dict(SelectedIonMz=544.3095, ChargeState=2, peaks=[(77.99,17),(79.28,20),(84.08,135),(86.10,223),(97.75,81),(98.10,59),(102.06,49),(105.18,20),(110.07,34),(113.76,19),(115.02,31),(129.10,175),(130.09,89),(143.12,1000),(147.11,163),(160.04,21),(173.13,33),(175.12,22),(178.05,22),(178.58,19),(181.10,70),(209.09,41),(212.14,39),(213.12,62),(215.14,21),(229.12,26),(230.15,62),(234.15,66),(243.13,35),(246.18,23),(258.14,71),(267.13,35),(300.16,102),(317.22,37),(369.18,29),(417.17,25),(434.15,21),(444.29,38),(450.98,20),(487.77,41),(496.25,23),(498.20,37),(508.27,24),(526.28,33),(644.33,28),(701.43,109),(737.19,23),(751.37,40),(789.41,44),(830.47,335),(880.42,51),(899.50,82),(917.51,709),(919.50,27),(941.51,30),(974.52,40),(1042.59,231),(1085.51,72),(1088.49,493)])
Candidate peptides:
* [+57.0215]-ISETRPLSK	70%
Observed mass: 1086.604 Da
Ion assignments: {"84.08": "imm(K-NH3)", "86.10": "imm(L/I)", "102.06": "imm(E)", "129.10": "y1-H2O", "130.09": "y1-NH3", "143.12": "a1", "147.11": "y1", "230.15": "a2", "234.15": "y2", "258.14": "b2", "369.18": "b3-H2O", "444.29": "y4", "644.33": "b5", "701.43": "y6", "830.47": "y7", "899.50": "y8-H2O", "917.51": "y8", "941.51": "b8"}

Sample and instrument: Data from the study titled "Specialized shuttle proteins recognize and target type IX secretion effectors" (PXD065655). Sample source (organism): Flavobacterium johnsoniae. Sample details: strain: CJ1827 (streptomycin-resistant derivative of ATCC 17061); material: cell lysate; medium: Casitone Yeast Extract (CYE); extract: anti-GFP co-immunoprecipitation after DSSO cross-linking. The proteins had been digested by trypsin. The mass spectrometer used for acquisition was Q Exactive Plus. These are deconvoluted peaks, so an ion of higher charge, the precursor included, can appear at its 1+ m/z.